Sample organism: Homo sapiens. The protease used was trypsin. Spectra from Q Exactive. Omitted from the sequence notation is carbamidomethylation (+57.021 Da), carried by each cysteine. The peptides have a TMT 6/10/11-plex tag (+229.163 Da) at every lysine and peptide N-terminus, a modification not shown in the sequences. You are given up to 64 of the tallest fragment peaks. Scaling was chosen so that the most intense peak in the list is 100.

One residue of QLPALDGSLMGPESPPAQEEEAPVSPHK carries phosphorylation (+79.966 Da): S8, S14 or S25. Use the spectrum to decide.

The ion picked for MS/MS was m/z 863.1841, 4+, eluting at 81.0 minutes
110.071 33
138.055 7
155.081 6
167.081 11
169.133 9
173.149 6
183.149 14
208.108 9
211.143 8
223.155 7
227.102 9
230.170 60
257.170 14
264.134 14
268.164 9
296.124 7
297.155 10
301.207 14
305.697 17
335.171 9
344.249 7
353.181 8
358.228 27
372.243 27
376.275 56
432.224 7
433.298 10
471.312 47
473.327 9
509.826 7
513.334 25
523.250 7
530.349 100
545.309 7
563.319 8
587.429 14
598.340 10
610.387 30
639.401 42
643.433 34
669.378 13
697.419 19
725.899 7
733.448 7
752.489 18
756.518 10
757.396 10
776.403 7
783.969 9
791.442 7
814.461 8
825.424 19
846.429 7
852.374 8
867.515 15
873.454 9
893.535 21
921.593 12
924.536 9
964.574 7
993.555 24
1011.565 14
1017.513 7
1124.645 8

A modification at S14 accounts for b8 at 1011.565 and b9 at 1124.645, whereas one at S8 does not. Ion evidence (y4 at 697.419, y6 at 893.535 and y7 at 964.574) fits S14, not S25. Answer: S14 (QLPALDGSLMGPES[Phospho]PPAQEEEAPVSPHK).

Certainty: 0.99
Assigned peaks:
- 110.071: immonium H
- 155.081: internal GP
- 183.149: internal LP-CO
- 211.143: internal LP
- 227.102: internal PE
- 230.170: tag ion
- 257.170: y2 2+
- 268.164: internal APV
- 297.155: internal PAQ
- 305.697: y3 2+
- 358.228: b1
- 376.275: y1
- 471.312: b2
- 513.334: y2
- 523.250: internal PPAQE
- 610.387: y3
- 639.401: b4
- 697.419: y4
- 752.489: b5
- 867.515: b6
- 893.535: y6
- 924.536: b7
- 964.574: y7
- 993.555: b8-H2O
- 1011.565: b8
- 1124.645: b9